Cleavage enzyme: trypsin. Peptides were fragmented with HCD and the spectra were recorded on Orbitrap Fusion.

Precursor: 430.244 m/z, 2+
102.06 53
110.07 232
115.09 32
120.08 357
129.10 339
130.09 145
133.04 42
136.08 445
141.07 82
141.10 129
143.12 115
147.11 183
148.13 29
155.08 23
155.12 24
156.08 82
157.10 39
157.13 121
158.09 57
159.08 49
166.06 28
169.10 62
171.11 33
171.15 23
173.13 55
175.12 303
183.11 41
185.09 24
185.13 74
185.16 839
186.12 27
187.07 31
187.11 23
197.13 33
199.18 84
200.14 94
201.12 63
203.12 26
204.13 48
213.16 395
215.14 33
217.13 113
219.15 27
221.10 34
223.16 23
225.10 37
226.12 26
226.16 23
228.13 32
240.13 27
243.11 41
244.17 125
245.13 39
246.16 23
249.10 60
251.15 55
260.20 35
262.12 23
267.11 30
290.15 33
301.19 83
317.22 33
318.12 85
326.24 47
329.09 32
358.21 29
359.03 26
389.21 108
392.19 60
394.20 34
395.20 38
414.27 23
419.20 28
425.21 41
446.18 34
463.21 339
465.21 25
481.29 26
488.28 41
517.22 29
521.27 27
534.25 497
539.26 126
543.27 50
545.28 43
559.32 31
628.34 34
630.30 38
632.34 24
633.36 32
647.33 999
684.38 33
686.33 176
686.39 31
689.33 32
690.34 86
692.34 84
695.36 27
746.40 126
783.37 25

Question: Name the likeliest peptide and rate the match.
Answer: IVLAGAC[Carbamidomethyl]R
Confidence: near certain
Next best: nothing close

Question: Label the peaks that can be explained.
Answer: y6 647.33, a2 185.16, y5 534.25, b2 213.16, y4 463.21, y1 175.12, y7 746.40, LA-CO internal 157.13, y2-NH3 318.12, LA internal 185.13, y1-NH3 158.09, b3 326.24, imm(C(cam)) 133.04, y6-NH3 630.30, y4-NH3 446.18, y5-NH3 517.22

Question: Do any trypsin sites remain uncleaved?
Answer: No.

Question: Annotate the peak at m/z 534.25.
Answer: The annotation at m/z 534.25 is y5, which stands for the last 5 residues (AGACR), charge 1+.

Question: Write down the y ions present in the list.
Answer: y1, y4, y5, y6 and y7.

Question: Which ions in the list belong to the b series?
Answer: b2 and b3.